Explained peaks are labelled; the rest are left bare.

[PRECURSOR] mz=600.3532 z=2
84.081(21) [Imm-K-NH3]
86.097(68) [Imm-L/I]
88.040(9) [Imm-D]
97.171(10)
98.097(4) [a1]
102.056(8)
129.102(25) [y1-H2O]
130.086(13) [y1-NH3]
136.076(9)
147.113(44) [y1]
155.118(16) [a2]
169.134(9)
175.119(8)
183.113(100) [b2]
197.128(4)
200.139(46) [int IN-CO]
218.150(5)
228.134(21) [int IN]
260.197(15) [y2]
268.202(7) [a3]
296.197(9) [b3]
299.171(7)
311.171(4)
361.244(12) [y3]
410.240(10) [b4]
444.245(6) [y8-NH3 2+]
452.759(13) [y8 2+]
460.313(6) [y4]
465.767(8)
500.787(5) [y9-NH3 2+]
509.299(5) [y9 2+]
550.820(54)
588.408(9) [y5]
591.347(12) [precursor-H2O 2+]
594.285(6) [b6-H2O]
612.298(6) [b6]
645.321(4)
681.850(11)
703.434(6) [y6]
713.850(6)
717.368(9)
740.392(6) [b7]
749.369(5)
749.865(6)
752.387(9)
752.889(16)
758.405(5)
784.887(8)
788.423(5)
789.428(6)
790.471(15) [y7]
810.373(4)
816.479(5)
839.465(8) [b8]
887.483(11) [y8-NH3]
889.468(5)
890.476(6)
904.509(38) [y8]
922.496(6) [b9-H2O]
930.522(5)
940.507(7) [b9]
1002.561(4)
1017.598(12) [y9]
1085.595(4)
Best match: [Delta:H(2)C(2)]-VGINSDKVTIK
Assignment confidence: 45%
Competing matches: something unlisted 55%
Observed mass: 1198.692 Da

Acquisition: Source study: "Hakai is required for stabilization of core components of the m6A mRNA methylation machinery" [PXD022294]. Species of origin: Drosophila melanogaster. Sample conditions: strain: S2R+; material: cells; genotype: control knockdown (lacZ dsRNA). The peptides result from digestion with trypsin. How were the spectra acquired? On Q Exactive Plus, using HCD.